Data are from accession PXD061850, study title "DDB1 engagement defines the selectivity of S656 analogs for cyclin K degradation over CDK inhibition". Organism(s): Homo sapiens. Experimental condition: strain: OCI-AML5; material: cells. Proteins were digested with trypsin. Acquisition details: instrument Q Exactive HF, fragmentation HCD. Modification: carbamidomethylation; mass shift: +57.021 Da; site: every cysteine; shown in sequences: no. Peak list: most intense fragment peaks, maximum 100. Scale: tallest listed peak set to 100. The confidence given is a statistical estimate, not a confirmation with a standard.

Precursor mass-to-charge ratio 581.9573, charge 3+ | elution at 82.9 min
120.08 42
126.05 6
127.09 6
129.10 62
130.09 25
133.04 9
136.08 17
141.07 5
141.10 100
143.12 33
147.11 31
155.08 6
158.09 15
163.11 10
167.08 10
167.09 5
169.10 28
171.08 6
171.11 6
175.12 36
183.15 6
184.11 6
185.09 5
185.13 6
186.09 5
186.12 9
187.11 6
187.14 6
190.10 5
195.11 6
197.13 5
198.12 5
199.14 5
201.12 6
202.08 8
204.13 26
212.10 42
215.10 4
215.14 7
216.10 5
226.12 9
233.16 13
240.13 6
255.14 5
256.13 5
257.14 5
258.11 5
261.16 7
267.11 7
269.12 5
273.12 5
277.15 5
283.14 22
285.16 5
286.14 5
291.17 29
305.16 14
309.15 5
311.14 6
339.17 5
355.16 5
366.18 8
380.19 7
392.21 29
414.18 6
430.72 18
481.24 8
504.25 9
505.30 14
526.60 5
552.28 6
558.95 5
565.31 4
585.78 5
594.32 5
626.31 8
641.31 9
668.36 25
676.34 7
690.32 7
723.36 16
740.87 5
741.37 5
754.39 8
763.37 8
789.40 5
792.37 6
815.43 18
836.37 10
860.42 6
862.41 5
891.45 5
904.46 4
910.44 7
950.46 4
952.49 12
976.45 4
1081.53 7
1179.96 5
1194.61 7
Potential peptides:
  [+26.0157]-TAGPQSQVLCGVVMDR [0.40]
Labelled peaks: 175.12 = y1; 676.34 = y6; 836.37 = y7; 256.13 = b3; 481.24 = b5; 158.09 = y1-NH3; 273.12 = y2-NH3; 891.45 = b9-NH3; 171.11 = a2; 133.04 = C(cam) immonium